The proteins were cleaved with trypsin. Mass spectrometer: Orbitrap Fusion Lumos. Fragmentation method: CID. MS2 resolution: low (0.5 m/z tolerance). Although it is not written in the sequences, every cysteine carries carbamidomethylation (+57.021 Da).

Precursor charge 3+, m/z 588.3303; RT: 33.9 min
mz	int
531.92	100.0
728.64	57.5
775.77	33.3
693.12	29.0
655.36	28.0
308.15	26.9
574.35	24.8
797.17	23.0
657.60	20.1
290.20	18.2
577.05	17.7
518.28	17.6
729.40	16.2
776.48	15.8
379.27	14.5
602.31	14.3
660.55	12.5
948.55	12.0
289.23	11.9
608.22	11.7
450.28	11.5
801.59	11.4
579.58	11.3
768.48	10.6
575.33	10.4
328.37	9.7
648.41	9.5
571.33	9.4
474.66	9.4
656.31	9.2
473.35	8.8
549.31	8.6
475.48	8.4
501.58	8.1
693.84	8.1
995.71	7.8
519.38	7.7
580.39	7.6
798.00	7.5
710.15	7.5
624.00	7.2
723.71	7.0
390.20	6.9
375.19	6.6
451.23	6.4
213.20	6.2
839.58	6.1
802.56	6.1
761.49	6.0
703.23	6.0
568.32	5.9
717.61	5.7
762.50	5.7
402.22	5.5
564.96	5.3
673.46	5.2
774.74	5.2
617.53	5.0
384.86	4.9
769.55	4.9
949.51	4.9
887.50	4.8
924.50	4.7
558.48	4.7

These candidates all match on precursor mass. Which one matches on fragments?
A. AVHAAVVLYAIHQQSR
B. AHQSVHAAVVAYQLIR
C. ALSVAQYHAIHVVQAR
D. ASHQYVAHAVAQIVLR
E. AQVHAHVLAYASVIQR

Option: A; peptide: AVHAAVVLYAIHQQSR. How many b and y ions match? 22 for A, 4 for B, 1 for C, 3 for D and 2 for E.

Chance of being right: 0.99
Assignments:
  531.92 y14^3
  728.64 y13^2
  693.12 y12^2
  655.36 y5
  308.15 b3
  797.17 y14^2
  657.60 y11^2
  290.20 b3-H2O
  518.28 y4
  379.27 b4
  608.22 y10^2
  450.28 b5
  768.48 y6
  328.37 y5^2
  648.41 b7
  656.31 y5 M+1
  549.31 b6
  501.58 b14^3 or y8^2
  995.71 b10
  519.38 y4 M+1
  390.20 y3
  839.58 y7
  761.49 b8
  384.86 y6^2
  769.55 y6 M+1
  924.50 b9
  558.48 y9^2